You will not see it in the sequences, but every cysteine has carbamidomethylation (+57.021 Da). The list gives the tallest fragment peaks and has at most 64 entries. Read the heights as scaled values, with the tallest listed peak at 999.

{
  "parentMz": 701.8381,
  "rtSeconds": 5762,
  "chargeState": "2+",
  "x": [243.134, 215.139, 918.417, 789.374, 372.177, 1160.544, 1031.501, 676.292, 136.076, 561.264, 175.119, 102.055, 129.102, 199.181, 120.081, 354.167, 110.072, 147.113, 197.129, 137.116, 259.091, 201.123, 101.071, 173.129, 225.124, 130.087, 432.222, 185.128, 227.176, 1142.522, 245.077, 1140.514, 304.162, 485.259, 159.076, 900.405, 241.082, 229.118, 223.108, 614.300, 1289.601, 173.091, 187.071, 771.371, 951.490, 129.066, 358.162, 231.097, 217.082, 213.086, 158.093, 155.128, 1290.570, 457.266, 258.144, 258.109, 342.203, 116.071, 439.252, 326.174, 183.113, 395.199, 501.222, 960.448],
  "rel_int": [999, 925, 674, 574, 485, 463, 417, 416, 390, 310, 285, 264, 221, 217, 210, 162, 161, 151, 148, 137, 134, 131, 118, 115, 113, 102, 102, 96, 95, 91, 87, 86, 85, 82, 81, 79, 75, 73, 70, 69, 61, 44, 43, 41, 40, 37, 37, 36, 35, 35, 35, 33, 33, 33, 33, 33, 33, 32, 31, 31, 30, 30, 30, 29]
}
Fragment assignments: 243.134 [b(2)] | 215.139 [a(2)] | 918.417 [y(7)] | 789.374 [y(6)] | 372.177 [b(3)] | 1160.544 [y(9)] | 1031.501 [y(8)] | 676.292 [y(5)] | 561.264 [y(4)] | 175.119 [y(1)] | 102.055 [imm E] | 354.167 [b(3)-H2O] | 259.091 [int(EE)] | 201.123 [int(LD-CO)] | 101.071 [imm Q] | 225.124 [b(2)-H2O] | 432.222 [y(3)] | 245.077 [int(DE)] | 304.162 [y(2)] | 485.259 [b(4)] | 900.405 [y(7)-H2O] | 241.082 [int(EE-H2O)] | 229.118 [int(LD)] | 614.300 [b(5)] | 771.371 [y(6)-H2O] | 358.162 [int(ELD)] | 231.097 [int(EE-CO)] | 217.082 [int(DE-CO)] | 158.093 [y(1)-NH3] | 457.266 [a(4)] | 258.109 [int(EQ)] | 501.222 [int(EELE)]
ID: LEELELDEQQ(+0.98)R
Reliability: 98%
Modifications: deamidation on Q10
Elemental formula: C58H95N15O25
Monoisotopic mass: 1401.6624 Da
Precursor mass error: -0.5 ppm
Matched intensity: 72%
Cleavages seen: 9 of 10
Source protein: Dual specificity mitogen-activated protein kinase kinase 1 (MAP2K1, Q02750)
Measured neutral mass: 1401.662 Da
Order taken from the database: L1-E2

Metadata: Sample source (organism): Homo sapiens. Recorded for this sample: material: formalin-fixed paraffin-embedded tumor tissue; clinical group: diffuse large B-cell lymphoma; mixed: patient tumor and super-SILAC cell line standard; extract: tryptic peptides, strong anion exchange fractionation. Protease for the digest: trypsin. Peptide fragmentation: HCD.